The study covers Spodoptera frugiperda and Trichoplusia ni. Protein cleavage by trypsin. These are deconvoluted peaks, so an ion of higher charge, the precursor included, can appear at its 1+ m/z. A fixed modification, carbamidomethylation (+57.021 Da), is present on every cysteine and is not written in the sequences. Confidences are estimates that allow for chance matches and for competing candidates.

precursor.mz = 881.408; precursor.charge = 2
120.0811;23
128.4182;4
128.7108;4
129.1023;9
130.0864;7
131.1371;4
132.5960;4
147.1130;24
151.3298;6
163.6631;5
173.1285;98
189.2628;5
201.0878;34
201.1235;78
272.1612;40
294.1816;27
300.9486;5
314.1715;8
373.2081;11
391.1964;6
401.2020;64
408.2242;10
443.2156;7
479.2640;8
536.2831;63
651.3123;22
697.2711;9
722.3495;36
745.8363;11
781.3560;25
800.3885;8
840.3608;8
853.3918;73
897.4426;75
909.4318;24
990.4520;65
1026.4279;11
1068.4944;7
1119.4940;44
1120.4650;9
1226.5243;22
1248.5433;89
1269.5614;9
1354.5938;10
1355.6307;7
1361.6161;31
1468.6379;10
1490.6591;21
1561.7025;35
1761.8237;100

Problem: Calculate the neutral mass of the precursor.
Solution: Taking the proton mass 1.00728 off the m/z and then multiplying by 2 gives 1760.801 Da.

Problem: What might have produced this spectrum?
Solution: TVAEIEEHMAN[+0.9840]GANFK, almost certain

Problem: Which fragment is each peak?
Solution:
1761.8237 → precursor
173.1285 → a2
1248.5433 → y11
201.1235 → b2
853.3918 → y8
990.4520 → y9
401.2020 → b4
536.2831 → y5
1119.4940 → y10
272.1612 → b3
722.3495 → y7
1561.7025 → y14
201.0878 → int(AE)
1361.6161 → y12
294.1816 → y2
781.3560 → y14²⁺
909.4318 → b8
147.1130 → y1
120.0811 → Imm-F
1226.5243 → b11
651.3123 → y6
1490.6591 → y13
745.8363 → y13²⁺
373.2081 → a4
408.2242 → y3
1354.5938 → b13
1468.6379 → b14
129.1023 → y1-H2O
314.1715 → int(AEI)
479.2640 → y4
443.2156 → int(AEIE)
130.0864 → y1-NH3
391.1964 → y3-NH3

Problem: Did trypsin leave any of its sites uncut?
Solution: None were missed.

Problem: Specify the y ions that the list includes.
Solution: y1, y2, y3, y4, y5, y6, y7, y8, y9, y10, y11, y12, y13 and y14.

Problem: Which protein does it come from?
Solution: Xaa-Pro dipeptidase (LOC118267840, A0A9R0DP04, Spodoptera frugiperda), residues 523 to 538; number of other genes with the same peptide: 1.